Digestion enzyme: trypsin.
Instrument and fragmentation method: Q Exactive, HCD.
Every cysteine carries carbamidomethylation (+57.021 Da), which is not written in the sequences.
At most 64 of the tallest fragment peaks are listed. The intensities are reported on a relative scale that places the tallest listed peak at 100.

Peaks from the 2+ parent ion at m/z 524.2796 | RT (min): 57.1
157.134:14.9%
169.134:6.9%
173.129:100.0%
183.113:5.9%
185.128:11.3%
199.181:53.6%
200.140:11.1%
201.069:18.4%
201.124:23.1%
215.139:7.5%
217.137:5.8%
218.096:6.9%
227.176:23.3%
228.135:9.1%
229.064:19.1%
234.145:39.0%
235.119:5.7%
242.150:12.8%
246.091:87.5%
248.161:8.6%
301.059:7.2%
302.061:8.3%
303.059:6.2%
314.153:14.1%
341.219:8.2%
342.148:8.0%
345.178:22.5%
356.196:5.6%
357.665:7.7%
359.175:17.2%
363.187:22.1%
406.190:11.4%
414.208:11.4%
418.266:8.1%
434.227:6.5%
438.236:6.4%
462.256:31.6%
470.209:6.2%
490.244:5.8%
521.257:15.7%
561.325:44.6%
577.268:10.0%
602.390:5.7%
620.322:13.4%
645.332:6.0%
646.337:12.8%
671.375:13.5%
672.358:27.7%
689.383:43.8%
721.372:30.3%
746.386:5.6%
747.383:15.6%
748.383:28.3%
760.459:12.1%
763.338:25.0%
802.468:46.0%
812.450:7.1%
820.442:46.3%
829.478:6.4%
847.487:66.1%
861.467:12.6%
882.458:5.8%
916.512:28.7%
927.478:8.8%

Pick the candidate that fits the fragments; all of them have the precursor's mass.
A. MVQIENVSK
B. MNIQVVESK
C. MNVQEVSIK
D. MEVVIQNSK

(B)

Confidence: very high, 99%
Fragment ions: 218.096: a2+, 229.064: b2-NH3+, 234.145: y2+, 246.091: b2+, 341.219: int IQV, 342.148: b3-NH3+, 345.178: y3-H2O+, 356.196: int NIQ, 359.175: b3+, 363.187: y3+, 462.256: y4+, 470.209: b4-NH3+, 561.325: y5+, 671.375: y6-H2O+, 672.358: y6-NH3+, 689.383: y6+, 802.468: y7+, 916.512: y8+